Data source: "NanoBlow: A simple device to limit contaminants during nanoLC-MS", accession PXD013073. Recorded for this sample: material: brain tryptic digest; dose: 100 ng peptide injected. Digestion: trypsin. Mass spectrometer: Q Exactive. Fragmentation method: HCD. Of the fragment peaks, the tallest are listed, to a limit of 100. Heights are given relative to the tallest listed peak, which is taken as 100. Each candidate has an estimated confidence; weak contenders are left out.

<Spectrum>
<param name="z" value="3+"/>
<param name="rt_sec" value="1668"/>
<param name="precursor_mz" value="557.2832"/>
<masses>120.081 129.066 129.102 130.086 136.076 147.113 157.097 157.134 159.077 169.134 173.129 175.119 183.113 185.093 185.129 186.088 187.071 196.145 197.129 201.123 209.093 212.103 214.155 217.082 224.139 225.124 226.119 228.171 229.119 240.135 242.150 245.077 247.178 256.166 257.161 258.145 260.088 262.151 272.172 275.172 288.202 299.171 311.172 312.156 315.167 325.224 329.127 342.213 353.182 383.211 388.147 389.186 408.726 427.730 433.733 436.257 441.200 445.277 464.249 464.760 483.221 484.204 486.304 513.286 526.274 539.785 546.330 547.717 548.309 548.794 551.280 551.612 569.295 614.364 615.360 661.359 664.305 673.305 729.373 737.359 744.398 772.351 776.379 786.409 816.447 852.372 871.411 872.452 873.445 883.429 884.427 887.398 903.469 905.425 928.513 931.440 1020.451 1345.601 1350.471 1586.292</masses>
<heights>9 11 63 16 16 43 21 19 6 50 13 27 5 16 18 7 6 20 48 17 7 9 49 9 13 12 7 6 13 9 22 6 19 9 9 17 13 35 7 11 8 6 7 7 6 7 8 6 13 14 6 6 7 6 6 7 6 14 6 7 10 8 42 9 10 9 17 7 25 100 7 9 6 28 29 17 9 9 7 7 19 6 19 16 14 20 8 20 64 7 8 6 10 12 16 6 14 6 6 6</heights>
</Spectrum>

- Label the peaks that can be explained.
  129.102 [y1-H2O], 130.086 [y1-NH3], 147.113 [y1], 169.134 [a2], 197.129 [b2], 257.161 [y2-H2O], 258.145 [y2-NH3], 275.172 [y2], 299.171 [int. GLQ], 325.224 [b3], 383.211 [b7^2], 441.200 [int. PVED], 445.277 [y4], 546.330 [y5], 551.280 [precursor-H2O^3], 551.612 [precursor-NH3^3], 661.359 [y6], 664.305 [y12-H2O^2], 673.305 [y12^2], 737.359 [y13^2], 776.379 [y7], 905.425 [y8], 1020.451 [y9], 1345.601 [y12]

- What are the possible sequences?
  PVKPVEDEDDTGLQK, probability 99%

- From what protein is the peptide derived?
  Protocadherin 1 (Pcdh1, F7BJK1), residues 760 to 774.

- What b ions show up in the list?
  b2, b3 and b7.

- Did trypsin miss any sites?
  No missed cleavages.